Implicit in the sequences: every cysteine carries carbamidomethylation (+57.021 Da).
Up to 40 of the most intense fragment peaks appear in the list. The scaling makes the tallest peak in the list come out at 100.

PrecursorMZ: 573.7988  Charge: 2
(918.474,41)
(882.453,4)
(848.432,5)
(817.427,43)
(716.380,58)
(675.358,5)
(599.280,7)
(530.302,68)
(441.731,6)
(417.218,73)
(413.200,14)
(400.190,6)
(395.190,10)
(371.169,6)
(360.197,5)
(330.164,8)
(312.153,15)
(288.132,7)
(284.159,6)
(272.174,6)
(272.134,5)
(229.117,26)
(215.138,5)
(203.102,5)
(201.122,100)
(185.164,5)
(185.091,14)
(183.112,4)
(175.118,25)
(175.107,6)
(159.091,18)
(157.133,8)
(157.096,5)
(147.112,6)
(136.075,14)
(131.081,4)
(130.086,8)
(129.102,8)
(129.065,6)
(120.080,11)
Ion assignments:
internal-GA	129.065
immonium W	159.091
internal-TT-CO	175.107
y1	175.118
internal-TT-H2O	185.091
a2	201.122
internal-TT	203.102
internal-LT	215.138
b2	229.117
y2-NH3	272.134
internal-TW	288.132
b3-H2O	312.153
b3	330.164
y3	360.197
y4-NH3	400.190
b4-H2O	413.200
y4	417.218
y5	530.302
b5-H2O	599.280
y6	716.380
y7	817.427
y8	918.474
Putative peptide: DLTTWIGANR
Confidence in the match: 0.99
Elemental formula: C50H79N15O16 | Mass error: +0.1 ppm | Share of listed intensity explained: 82% | Backbone bonds with an ion: 7 of 9 | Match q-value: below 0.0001 | Source protein: Ribosomal RNA small subunit methyltransferase G (At2g45990, A0A178W200)

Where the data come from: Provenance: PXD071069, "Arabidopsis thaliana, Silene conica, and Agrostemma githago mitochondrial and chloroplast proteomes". The sample: organism: Arabidopsis thaliana; strain: Col-0; material: purified chloroplasts from rosette leaves; time: about 9 weeks after sowing; medium: potting mix, short day (10 h light); extract: PreOmics iST lysis, S-trap tryptic digest. Protease: trypsin. Tandem mass spectra were obtained on Q Exactive HF by means of HCD fragmentation.